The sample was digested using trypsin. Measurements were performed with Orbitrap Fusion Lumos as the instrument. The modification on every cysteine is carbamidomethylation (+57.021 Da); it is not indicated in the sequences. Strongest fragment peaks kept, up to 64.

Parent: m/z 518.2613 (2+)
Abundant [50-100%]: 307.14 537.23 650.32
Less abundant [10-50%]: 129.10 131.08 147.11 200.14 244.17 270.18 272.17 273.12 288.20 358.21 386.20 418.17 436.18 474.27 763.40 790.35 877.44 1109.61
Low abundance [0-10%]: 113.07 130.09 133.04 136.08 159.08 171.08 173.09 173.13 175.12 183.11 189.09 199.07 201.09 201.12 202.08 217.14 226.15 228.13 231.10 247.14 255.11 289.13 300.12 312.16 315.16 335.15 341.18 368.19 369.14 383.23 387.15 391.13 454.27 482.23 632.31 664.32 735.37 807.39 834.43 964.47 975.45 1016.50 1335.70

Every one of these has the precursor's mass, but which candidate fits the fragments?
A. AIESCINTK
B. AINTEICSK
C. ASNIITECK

(C)
b and y ions matched: 2 for A, 2 for B and 11 for C.

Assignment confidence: near certain
Peak labels: 147.11 = y1, 307.14 = y2, 436.18 = y3, 537.23 = y4, 650.32 = y5, 763.40 = y6, 877.44 = y7, 964.47 = y8, 159.08 = b2, 273.12 = b3, 386.20 = b4, 129.10 = y1-H2O, 130.09 = y1-NH3, 289.13 = y2-H2O, 418.17 = y3-H2O, 632.31 = y5-H2O, 255.11 = b3-H2O, 368.19 = b4-H2O, 131.08 = a2, 358.21 = a4, 200.14 = internal NI-CO, 202.08 = internal SN, 228.13 = internal NI, 231.10 = internal TE, 315.16 = internal SNI, 391.13 = internal TEC, 133.04 = C(cam) immonium